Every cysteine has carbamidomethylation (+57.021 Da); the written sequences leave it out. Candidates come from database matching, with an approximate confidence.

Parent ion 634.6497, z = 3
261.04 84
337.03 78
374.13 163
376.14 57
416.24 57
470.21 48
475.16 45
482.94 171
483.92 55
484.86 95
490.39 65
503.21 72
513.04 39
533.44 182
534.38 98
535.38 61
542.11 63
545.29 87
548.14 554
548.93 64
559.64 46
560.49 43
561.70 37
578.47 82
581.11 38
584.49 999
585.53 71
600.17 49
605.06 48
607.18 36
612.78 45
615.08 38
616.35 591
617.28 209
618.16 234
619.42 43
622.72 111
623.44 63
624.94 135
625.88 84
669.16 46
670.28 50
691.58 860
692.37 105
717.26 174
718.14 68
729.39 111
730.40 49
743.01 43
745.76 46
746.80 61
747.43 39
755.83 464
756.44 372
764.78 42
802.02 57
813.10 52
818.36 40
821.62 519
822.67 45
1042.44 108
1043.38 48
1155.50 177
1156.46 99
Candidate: EMMEDVTSHLLAEGVLK
Estimated confidence: very strong
Modifications: none | Calculated mass: 1900.9274 Da | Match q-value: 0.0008 | From protein: FAD-binding FR-type domain-containing protein (KP509_08G048700, A0A8T2UAA9) | Position in protein: 295-311 | Organism: Ceratopteris richardii | Residues whose order the peaks leave open: E1-M2, D5-V6, T7-S8, H9-L10, G14-K17
Explained peaks:
- 261.04: b2
- 374.13: b3-18
- 416.24: y4
- 490.39: y9(2+)
- 503.21: b4-18
- 545.29: y5
- 548.14: y15(3+)
- 578.47: b10-18(2+)
- 584.49: y11(2+)
- 616.35: y6
- 617.28: y6 isotope
- 618.16: b5-18
- 624.94: y12-18(2+)
- 691.58: y13(2+)
- 717.26: b6-18
- 718.14: b6-18 isotope
- 729.39: y7
- 730.40: y7 isotope
- 755.83: y14(2+)
- 818.36: b7-18
- 821.62: y15(2+)
- 1042.44: b9-18
- 1043.38: b9-18 isotope
- 1155.50: b10-18
- 1156.46: b10-18 isotope

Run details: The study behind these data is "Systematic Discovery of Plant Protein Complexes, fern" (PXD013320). Source species: Ceratopteris richardii. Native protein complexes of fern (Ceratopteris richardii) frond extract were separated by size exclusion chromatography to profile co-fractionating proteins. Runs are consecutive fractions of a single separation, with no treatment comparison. Recorded for this sample: run type: fraction series; material: frond extract; extract: native extract, size exclusion chromatography. Digest: trypsin. The instrument was Orbitrap Fusion. Fragments were measured at unit resolution, so match them within 0.5 m/z.